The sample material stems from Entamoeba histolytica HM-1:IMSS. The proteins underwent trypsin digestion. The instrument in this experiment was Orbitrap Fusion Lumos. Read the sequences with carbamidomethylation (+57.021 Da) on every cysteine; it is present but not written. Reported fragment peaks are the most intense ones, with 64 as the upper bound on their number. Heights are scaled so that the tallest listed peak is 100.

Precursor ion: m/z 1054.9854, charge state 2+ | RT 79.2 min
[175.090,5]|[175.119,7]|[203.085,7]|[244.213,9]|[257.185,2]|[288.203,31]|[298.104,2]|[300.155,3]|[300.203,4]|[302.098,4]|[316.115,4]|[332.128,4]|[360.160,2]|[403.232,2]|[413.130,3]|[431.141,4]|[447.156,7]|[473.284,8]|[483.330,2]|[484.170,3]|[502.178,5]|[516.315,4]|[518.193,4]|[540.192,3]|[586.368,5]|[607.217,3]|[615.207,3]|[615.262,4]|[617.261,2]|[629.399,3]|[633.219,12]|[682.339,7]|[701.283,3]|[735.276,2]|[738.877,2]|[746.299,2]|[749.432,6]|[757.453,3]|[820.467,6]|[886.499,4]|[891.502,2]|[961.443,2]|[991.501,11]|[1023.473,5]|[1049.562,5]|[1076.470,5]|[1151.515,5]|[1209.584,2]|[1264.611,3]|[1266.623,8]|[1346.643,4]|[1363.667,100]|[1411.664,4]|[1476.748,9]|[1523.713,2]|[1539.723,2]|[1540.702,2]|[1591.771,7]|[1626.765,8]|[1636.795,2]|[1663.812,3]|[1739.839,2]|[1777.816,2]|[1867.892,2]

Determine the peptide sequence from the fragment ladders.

For precursor m/z 1054.9854 and charge 2+: neutral mass 2107.956 Da.

We read the y series from the C-terminus, starting from water plus a proton (19.018):
y1 175.119: +156.101 = R
y2 288.203: +113.084 = L/I
y3 403.232: +115.029 = D
y4 516.315: +113.083 = L/I
y5 629.399: +113.084 = L/I
y6 757.453: +128.054 = Q
y7 886.499: +129.046 = E
y8 1049.562: +163.063 = Y
y9 1209.584: +160.022 = C(+57.02)
y10 1266.623: +57.039 = G
y11 1363.667: +97.044 = P
y12 1476.748: +113.081 = L/I
y13 1591.771: +115.023 = D
y15 1777.816: +186.045 = maybe A + D, or E + G; order not shown
Gap between the last y ion and the whole peptide (MH+): 331.15 = a gap (residues unknown)

Starting from a proton (1.007), the b series reads from the N-terminus:
b2 203.085: +202.078 = maybe A + M, or D + S, or T + T; order not shown
b3 332.128: +129.043 = E
b4 447.156: +115.028 = D
b5 518.193: +71.037 = A
b6 633.219: +115.026 = D
b7 746.299: +113.080 = L/I

The steps fix [202.078 Da]EDADLPGCYEQLLDLR, where a mass stands for residues that they leave open. Read L as L or I.

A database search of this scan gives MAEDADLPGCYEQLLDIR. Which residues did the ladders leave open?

- MA: calculated 202.078, observed 202.078
Whole peptide: calculated 2107.955 Da, measured 2107.956.

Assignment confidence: firm, 99%
Peak annotations: [(1363.667, "y11"), (288.203, "y2"), (633.219, "b6"), (1476.748, "y12"), (1266.623, "y10"), (175.119, "y1"), (682.339, "y11²⁺"), (1591.771, "y13"), (203.085, "b2"), (447.156, "b4"), (1049.562, "y8"), (175.090, "a2"), (332.128, "b3"), (431.141, "int EDAD"), (518.193, "b5"), (302.098, "int DAD"), (516.315, "y4"), (1346.643, "y11-NH3"), (316.115, "int AED"), (886.499, "y7"), (757.453, "y6"), (300.155, "int ADL"), (607.217, "int PGCYE"), (629.399, "y5"), (615.207, "b6-H2O"), (298.104, "int AED-H2O"), (403.232, "y3"), (735.276, "int PGCYEQ"), (738.877, "y12²⁺"), (1209.584, "y9"), (746.299, "b7"), (1777.816, "y15")]